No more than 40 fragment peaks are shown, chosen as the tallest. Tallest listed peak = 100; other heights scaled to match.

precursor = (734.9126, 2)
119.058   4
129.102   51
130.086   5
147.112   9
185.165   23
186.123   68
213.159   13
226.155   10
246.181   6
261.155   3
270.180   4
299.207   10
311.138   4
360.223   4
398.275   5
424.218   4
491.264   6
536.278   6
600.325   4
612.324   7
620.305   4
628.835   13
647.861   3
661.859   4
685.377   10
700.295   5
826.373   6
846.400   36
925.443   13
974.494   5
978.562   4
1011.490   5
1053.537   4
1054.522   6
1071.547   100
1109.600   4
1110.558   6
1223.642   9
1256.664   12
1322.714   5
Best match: VLGKPKPEEMNVK (0.99)
Chemical formula: C65H113N17O19S
Calculated mass: 1467.8119 Da
Precursor mass error: -0.9 ppm
Matched intensity: 90%
Cleavages seen: 11 of 12
From protein: Myosin light chain 4 (MYL4, P12829)
Location: 97-109
Observed mass: 1467.811 Da
Order not fixed by the main ion series: P7-E8
Labelled peaks: y1-H2O at 129.102 | y1-NH3 at 130.086 | y1 at 147.112 | a2 at 185.165 | int. GK at 186.123 | b2 at 213.159 | int. KP at 226.155 | y2 at 246.181 | b3 at 270.180 | int. LGK at 299.207 | y3 at 360.223 | b4 at 398.275 | y4 at 491.264 | y9++ at 536.278 | y10++ at 600.325 | b11++ at 612.324 | y5 at 620.305 | y11++ at 628.835 | b12++ at 661.859 | y12++ at 685.377 | int. PEEMNV at 700.295 | y7 at 846.400 | y8 at 974.494 | b9 at 978.562 | y9-H2O at 1053.537 | y9-NH3 at 1054.522 | y9 at 1071.547 | b10 at 1109.600 | b11 at 1223.642 | y11 at 1256.664 | b12 at 1322.714

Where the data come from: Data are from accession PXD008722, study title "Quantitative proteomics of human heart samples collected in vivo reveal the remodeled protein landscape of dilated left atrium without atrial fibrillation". Organism of origin: Homo sapiens. Sample details: material: right atrium biopsy; clinical group: mitral valve regurgitation; fraction: 4. Protein digestion was performed with trypsin. MS/MS on Q Exactive, fragmentation by HCD.